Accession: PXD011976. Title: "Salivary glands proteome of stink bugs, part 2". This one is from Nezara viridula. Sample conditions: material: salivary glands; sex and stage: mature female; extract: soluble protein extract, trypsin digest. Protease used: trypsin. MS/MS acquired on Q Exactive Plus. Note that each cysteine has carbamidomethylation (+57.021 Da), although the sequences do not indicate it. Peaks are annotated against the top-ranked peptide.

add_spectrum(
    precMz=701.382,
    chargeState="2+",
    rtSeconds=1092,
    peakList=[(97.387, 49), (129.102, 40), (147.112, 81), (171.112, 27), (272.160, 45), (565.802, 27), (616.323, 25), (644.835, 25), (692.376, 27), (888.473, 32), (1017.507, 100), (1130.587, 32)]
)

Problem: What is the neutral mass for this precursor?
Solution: The m/z less the proton mass (1.00728), all multiplied by 2, is 1400.749 Da.

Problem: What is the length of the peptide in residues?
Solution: Residue count: 13.

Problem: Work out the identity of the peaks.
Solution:
y1	147.112
y8	888.473
y9	1017.507
y10	1130.587
y10++	565.802
y11++	616.323
y12++	644.835
b2	171.112
b3	272.160
y1-H2O	129.102
parent-H2O++	692.376

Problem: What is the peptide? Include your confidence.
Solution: LGTLENEKGEAIK, 99%

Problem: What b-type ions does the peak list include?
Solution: b2 and b3.

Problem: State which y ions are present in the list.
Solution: y1, y8, y9, y10, y11 and y12.

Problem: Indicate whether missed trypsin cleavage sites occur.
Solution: 1: after K8.

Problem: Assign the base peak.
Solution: m/z 1017.507 is y9: the last 9 residues (ENEKGEAIK), charge 1+.